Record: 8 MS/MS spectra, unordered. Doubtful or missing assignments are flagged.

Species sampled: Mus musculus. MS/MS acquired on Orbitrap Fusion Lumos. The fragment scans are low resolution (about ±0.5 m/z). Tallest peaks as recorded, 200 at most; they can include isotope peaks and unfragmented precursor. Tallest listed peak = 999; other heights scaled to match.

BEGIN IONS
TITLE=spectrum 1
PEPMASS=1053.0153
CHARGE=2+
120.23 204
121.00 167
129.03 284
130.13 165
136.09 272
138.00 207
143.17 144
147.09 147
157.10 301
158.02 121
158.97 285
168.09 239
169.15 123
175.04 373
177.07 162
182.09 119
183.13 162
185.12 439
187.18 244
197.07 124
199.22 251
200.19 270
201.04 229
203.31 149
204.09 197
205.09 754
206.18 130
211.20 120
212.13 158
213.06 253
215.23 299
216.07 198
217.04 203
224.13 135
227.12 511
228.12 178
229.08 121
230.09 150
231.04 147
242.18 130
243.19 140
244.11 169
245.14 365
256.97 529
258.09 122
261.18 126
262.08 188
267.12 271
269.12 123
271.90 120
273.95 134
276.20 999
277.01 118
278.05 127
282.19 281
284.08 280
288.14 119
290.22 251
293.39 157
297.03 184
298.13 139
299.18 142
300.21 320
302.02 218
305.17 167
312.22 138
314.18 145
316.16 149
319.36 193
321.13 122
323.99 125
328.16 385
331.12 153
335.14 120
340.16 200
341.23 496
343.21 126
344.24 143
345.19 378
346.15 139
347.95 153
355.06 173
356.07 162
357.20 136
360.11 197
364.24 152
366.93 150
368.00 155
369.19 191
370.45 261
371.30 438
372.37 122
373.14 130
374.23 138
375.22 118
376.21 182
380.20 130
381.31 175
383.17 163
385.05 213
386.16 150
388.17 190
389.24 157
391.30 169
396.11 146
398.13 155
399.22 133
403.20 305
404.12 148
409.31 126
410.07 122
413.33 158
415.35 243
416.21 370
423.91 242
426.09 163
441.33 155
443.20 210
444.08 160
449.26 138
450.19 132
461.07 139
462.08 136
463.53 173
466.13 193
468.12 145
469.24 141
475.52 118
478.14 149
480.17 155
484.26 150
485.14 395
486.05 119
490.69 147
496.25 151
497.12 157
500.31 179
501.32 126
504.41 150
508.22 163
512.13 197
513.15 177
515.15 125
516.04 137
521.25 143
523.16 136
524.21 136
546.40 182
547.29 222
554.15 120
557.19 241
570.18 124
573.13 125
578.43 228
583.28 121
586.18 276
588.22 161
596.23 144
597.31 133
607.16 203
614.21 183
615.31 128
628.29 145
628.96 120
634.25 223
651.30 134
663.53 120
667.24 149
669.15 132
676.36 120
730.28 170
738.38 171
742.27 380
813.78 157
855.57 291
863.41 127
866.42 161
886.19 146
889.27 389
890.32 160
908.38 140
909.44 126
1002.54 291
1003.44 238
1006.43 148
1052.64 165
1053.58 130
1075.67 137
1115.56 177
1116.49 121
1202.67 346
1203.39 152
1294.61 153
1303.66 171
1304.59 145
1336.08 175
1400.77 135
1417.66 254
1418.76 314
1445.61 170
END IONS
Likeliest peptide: none found

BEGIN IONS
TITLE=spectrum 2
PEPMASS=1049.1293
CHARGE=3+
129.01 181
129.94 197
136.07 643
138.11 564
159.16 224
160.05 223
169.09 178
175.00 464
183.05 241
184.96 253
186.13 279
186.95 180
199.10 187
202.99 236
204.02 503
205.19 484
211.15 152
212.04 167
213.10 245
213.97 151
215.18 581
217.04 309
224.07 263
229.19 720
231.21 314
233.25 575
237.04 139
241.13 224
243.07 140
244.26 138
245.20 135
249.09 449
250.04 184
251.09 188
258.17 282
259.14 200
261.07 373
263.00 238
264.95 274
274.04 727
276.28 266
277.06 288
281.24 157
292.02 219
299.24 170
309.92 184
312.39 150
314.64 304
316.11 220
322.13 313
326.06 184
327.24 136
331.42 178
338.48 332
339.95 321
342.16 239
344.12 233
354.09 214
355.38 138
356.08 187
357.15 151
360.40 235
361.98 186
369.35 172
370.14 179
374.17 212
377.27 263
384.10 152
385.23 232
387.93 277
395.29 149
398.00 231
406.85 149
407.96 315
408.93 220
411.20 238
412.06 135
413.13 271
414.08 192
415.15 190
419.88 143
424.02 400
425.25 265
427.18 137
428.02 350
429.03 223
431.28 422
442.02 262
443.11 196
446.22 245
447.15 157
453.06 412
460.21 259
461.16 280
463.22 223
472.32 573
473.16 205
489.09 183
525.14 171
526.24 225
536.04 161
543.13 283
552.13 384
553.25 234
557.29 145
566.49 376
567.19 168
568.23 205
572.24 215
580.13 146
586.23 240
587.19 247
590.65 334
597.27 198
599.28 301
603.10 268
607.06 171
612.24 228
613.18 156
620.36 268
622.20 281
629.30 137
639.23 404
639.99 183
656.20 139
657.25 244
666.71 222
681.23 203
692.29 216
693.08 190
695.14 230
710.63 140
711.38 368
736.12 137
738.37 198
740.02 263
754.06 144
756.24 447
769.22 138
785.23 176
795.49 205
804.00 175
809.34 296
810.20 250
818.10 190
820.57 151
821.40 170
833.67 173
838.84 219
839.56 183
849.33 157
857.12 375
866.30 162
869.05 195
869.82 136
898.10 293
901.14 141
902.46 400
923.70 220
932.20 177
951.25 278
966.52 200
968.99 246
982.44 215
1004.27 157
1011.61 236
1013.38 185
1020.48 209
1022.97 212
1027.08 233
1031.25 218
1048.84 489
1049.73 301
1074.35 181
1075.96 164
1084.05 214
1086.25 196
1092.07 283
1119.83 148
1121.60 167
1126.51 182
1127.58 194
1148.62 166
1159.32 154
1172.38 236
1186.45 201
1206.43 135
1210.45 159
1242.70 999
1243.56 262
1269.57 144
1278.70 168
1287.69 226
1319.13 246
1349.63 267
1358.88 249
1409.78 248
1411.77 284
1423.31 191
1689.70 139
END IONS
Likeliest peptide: no confident match

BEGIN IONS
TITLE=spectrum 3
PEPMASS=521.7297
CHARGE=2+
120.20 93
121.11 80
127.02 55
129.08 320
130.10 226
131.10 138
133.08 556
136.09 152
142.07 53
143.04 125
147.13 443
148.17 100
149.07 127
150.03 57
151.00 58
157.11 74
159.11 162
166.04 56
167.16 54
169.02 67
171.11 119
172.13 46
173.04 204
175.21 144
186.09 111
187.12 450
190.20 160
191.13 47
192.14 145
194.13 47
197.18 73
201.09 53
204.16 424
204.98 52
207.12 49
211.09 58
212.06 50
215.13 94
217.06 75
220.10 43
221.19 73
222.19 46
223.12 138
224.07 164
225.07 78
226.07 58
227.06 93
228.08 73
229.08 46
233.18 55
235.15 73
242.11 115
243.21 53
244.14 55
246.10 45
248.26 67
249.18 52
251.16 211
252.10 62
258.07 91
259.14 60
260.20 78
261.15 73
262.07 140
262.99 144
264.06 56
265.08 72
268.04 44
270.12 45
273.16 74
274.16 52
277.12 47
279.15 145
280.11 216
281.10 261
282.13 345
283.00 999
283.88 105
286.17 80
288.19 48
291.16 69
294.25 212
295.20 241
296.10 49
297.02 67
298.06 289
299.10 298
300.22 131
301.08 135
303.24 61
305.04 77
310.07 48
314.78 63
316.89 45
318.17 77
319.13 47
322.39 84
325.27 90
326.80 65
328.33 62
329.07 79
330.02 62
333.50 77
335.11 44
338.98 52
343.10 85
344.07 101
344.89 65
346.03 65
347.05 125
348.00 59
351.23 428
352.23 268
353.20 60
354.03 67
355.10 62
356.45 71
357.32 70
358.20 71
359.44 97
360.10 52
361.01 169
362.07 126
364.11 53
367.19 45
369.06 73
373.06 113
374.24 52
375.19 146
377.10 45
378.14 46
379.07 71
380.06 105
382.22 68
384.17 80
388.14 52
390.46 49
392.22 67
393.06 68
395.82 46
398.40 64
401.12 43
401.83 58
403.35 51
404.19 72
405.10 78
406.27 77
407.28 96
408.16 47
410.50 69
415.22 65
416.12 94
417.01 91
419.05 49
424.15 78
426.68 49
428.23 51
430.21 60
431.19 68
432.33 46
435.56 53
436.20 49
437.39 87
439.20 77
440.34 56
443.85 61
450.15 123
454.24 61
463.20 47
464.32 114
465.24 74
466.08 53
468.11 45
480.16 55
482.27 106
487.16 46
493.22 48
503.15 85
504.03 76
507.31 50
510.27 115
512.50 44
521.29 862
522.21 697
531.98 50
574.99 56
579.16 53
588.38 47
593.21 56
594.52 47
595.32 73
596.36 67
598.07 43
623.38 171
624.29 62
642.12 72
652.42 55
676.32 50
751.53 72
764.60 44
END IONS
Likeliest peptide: no reliable match

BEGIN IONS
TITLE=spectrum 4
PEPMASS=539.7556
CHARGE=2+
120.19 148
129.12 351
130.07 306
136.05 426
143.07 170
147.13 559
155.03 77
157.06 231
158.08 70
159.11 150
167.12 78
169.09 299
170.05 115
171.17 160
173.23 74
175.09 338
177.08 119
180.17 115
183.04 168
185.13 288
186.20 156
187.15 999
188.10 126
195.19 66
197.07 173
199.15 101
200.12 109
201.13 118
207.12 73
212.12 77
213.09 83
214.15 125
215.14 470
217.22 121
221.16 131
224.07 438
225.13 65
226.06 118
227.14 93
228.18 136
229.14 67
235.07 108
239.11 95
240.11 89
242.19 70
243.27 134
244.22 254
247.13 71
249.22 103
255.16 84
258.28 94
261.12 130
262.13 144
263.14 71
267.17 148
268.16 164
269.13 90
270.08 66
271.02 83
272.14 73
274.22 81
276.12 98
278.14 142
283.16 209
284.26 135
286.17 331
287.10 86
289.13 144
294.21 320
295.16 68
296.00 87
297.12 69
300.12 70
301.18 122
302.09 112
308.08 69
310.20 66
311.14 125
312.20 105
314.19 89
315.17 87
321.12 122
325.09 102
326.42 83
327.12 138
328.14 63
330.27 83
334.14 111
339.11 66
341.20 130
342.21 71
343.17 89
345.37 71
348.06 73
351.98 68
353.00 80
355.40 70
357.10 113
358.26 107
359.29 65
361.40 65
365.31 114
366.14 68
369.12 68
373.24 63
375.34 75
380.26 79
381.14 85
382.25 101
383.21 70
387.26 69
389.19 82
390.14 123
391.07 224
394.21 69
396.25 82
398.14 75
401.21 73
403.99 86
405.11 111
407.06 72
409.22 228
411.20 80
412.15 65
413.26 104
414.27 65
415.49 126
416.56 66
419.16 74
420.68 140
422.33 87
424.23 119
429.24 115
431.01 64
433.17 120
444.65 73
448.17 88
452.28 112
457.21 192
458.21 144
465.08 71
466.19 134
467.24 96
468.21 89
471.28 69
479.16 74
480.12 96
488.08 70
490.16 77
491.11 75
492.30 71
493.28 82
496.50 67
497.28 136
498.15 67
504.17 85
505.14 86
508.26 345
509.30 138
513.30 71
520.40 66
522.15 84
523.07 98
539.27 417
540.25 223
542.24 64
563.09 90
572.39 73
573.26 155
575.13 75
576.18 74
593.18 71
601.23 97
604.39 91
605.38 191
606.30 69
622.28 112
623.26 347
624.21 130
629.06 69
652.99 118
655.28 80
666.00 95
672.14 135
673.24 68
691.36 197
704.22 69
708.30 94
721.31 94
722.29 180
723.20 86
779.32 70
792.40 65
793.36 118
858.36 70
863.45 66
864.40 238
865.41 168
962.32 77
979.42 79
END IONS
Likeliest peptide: DAAVPGT[Phospho]APAK isolated at M+1
Reliability: fairly confident, 85%
Runners-up: DAVAPGT[Phospho]APAK isolated at M+1 (doubtful, 5%)
Two adjacent residues could be the other way round.
Ion assignments (top candidate): y(1)-H2O (129.12) | y(1) (147.13) | a(2) (159.11) | b(2)-H2O (169.09) | b(2) (187.15) | b(4)-H2O (339.11) | b(4) (357.10) | b(6)-H2O (493.28) | y(7)-H3PO4 (623.26) | y(7) (721.31) | y(9)-H3PO4 (793.36) | y(10)-H3PO4 (864.40) | y(10)-H3PO4 M+1 (865.41)

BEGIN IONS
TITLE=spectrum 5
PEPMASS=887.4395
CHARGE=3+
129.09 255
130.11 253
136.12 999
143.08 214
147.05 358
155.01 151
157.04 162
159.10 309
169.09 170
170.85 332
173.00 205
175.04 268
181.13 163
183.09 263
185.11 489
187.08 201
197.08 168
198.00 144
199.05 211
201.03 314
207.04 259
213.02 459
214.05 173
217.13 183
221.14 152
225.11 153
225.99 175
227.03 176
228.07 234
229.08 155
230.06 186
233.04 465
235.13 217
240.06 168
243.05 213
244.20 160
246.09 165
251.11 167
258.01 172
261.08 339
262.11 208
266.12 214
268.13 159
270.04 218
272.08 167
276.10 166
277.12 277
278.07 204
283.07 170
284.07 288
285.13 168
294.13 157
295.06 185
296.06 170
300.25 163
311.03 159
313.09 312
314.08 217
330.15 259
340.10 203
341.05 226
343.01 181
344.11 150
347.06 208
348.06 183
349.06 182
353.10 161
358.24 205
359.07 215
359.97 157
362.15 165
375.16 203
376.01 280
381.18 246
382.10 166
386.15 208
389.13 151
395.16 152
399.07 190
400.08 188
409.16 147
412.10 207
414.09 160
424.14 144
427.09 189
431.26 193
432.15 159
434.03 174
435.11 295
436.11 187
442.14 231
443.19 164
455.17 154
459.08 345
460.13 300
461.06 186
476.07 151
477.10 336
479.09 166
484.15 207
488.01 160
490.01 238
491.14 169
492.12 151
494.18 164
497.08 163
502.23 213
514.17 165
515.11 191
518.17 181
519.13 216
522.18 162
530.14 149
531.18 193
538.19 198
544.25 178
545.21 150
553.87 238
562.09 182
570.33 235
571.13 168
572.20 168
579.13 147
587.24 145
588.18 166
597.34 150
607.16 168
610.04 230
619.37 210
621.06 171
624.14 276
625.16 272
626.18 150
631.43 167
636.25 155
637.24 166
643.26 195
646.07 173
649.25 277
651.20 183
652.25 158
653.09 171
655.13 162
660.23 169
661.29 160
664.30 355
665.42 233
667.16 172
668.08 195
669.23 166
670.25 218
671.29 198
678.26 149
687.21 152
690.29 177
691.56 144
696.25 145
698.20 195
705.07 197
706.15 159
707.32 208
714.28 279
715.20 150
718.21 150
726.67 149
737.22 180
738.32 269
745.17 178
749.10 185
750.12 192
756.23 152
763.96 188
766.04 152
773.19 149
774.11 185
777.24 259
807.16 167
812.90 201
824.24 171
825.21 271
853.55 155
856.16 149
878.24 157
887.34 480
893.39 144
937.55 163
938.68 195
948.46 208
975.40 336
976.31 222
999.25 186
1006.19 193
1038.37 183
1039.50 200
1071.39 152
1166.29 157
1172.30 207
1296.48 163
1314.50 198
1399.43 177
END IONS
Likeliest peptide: unassigned

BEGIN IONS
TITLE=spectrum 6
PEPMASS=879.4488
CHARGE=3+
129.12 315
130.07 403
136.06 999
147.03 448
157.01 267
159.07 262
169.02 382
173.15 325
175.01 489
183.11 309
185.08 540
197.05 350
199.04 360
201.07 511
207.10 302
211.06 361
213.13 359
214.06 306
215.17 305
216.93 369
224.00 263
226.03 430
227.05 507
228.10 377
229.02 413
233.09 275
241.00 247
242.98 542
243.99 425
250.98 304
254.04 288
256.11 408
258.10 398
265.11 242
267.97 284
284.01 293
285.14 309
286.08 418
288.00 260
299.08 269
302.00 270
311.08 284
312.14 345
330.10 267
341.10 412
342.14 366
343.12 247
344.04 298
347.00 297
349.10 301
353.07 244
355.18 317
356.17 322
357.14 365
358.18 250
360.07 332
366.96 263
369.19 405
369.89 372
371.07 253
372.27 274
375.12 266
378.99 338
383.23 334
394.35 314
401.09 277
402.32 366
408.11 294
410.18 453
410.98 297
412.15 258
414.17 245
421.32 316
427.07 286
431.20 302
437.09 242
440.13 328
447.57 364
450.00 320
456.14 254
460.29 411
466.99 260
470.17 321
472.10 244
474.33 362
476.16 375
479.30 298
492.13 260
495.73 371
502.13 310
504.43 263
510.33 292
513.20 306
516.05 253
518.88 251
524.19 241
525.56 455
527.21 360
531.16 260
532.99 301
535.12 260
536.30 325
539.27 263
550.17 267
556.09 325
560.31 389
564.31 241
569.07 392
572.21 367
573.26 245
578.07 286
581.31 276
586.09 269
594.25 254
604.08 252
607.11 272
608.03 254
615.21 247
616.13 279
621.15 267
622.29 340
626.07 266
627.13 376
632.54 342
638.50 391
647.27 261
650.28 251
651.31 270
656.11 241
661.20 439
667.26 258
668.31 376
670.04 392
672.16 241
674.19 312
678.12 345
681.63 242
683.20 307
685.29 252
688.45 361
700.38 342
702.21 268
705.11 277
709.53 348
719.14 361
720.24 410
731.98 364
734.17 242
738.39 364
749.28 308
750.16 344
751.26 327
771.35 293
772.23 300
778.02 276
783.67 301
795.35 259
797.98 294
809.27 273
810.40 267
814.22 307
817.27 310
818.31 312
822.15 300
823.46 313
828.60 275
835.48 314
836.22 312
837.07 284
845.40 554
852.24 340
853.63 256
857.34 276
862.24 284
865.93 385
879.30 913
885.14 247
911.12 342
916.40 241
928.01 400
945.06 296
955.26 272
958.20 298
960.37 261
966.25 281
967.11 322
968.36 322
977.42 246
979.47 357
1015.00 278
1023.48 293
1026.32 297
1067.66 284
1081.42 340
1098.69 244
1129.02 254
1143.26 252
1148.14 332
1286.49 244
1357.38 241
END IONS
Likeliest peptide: [Acetyl]-TGAKGILS[Phospho]GCQS[Phospho]APIVLRLTVPPR
Reliability: tentative, 45%
Runners-up: [Acetyl]-TGAKGILS[Phospho]GCQSAPIVLRLT[Phospho]VPPR (tentative, 45%)
Too few site-determining ions to place the modification firmly.
Ion assignments (top candidate): y(1) (175.01) | b(2) (201.07) | b(3)-H2O or y(2)-H2O (254.04) | y(3) (369.19) | y(13)(2+) (750.16) | y(14)(2+) (814.22) | y(17)(2+) (977.42)

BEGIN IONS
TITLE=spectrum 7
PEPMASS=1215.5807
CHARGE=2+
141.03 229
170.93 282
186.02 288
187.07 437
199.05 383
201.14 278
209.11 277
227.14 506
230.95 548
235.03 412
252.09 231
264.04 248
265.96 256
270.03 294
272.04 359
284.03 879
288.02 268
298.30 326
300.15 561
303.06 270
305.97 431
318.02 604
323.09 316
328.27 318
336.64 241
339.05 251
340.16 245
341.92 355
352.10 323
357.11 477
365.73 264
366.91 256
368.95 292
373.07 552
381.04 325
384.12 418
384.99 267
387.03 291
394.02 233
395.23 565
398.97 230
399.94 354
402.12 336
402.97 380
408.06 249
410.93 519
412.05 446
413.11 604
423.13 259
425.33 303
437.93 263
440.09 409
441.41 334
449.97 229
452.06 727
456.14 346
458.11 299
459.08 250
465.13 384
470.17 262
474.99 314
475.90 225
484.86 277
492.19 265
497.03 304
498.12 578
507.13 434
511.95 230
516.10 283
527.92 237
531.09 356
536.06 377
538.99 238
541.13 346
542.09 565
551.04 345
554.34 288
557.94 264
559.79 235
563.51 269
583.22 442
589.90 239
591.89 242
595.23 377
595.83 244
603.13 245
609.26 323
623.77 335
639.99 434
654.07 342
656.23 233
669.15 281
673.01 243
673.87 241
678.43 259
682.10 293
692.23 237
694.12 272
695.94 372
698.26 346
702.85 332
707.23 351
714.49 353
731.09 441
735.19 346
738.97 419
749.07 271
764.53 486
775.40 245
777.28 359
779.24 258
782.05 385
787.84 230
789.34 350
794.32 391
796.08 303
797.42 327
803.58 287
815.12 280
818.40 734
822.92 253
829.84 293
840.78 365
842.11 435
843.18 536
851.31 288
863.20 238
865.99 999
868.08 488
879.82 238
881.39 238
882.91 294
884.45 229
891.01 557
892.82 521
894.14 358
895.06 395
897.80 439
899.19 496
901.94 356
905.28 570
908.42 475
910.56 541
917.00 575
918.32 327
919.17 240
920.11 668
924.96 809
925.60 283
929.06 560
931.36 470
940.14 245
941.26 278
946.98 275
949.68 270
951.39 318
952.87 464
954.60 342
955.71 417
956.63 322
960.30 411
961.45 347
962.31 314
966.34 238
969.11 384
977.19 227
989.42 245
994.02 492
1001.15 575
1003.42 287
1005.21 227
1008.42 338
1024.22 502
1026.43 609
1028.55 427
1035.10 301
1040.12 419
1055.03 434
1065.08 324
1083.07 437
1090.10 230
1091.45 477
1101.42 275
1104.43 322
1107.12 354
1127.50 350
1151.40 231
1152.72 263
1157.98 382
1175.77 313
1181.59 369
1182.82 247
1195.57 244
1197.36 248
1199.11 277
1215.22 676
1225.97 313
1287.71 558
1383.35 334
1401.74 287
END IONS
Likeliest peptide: no confident match

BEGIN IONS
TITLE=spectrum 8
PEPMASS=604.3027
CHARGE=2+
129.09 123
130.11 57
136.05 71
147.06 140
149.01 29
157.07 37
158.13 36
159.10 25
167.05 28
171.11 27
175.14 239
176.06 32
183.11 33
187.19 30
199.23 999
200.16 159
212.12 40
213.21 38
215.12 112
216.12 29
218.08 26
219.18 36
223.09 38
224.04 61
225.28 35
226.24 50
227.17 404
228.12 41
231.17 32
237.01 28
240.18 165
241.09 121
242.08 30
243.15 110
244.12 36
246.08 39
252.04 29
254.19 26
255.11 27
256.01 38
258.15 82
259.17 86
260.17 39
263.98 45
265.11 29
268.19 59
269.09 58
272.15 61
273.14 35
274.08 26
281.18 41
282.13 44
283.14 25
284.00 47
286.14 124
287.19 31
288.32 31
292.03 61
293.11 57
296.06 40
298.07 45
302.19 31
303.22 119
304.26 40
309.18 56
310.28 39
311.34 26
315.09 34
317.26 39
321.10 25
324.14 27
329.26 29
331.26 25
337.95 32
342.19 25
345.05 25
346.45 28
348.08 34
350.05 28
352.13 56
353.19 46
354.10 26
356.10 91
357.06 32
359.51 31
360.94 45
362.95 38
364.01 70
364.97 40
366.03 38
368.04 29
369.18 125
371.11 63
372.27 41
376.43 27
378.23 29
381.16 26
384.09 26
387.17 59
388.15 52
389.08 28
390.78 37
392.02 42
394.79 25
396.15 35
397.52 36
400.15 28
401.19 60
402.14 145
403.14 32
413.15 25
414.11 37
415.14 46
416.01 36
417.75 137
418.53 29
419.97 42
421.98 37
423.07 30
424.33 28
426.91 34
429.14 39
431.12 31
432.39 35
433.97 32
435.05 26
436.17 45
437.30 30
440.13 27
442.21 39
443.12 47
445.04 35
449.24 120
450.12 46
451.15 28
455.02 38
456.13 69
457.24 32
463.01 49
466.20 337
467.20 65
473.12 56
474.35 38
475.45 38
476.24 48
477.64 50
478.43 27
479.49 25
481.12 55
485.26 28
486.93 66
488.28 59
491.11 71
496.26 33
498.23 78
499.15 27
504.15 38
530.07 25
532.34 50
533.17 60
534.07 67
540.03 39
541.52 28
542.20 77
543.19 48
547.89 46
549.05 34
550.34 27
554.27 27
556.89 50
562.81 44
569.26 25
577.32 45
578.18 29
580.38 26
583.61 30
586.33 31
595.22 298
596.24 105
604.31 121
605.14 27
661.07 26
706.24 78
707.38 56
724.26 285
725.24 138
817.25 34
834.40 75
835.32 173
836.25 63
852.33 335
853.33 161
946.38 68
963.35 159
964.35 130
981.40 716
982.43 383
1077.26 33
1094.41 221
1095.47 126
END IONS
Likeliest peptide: LIEQPELAS[Phospho]K
Reliability: confident, 98%
Runners-up: none
Ion assignments: y(1)-H2O (129.09) | y(1) (147.06) | a(2) (199.23) | b(2) (227.17) | b(3) (356.10) | b(3) M+1 (357.06) | y(4)-H3PO4 (400.15) | y(7)-H2O(2+) (417.75) | b(4)-H2O (466.20) | y(4) (498.23) | y(4) M+1 (499.15) | precursor-H2O(2+) (595.22) | y(6) (724.26) | y(6) M+1 (725.24) | y(7)-NH3 (835.32) | y(7)-NH3 M+1 (836.25) | y(7) (852.33) | y(7) M+1 (853.33) | y(8)-H2O or b(9)-H3PO4 (963.35) | y(8) (981.40) | y(8) M+1 (982.43) | y(9) (1094.41) | y(9) M+1 (1095.47)